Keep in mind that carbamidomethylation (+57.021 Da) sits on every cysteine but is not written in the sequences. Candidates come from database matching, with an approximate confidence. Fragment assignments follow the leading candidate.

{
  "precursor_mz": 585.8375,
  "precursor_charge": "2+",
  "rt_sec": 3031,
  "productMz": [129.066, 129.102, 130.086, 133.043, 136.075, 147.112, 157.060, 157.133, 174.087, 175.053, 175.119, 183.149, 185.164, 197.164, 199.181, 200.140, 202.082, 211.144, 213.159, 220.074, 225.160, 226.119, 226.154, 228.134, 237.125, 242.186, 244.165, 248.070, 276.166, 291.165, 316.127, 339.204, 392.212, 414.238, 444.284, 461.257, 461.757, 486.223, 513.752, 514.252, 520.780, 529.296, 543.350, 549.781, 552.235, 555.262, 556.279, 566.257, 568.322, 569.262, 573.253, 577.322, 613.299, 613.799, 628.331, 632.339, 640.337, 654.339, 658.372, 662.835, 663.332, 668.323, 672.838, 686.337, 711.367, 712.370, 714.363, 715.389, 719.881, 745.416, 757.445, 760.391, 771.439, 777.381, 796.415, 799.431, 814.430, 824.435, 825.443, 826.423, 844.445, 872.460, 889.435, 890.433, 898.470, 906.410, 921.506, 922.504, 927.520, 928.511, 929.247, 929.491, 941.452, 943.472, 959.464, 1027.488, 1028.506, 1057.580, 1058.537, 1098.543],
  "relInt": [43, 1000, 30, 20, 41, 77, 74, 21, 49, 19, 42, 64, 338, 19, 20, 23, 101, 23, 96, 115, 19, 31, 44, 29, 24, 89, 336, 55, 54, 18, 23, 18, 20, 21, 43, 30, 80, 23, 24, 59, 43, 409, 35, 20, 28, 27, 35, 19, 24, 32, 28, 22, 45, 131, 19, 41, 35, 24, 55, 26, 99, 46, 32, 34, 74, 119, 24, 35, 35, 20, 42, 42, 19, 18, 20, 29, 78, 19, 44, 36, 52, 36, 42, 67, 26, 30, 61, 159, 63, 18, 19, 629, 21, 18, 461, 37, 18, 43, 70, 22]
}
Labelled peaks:
- 147.112: y1 +K
- 244.165: y2 +P
- 444.284: y4 +SL
- 543.350: y5 +V
- 658.372: y6 +D
- 757.445: y7 +V
- 929.491: y9 +GD
- 1057.580: y10 +K
- 529.296: y10++
- 242.186: b2 +IK
- 414.238: b4 +GD
- 628.331: b6 +VD
- 814.430: b8 +VS
- 927.520: b9 +L
- 129.102: y1-H2O
- 130.086: y1-NH3
- 226.154: y2-H2O
- 520.780: y10-NH3++
- 225.160: b2-NH3
- 796.415: b8-H2O
- 577.322: prec-NH3++
Sequence: IKGDVDVSLPK
How sure: firm
Modifications: none
Calculated monoisotopic mass: 1169.6656 Da
Explained intensity: 44%
Cleavages seen: 9 of 10
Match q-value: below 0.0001
Protein match: Neuroblast differentiation-associated protein AHNAK isoform X20 (Ahnak, A0A9J7GVT0)
Organism: Cricetulus griseus
Precursor neutral mass: 1169.660 Da
Residues the ladder does not order: G3-D4

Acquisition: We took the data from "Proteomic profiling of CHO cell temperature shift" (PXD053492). Derived from Cricetulus griseus. Protease for the digest: trypsin. Instrument = Orbitrap Eclipse; fragmentation = HCD.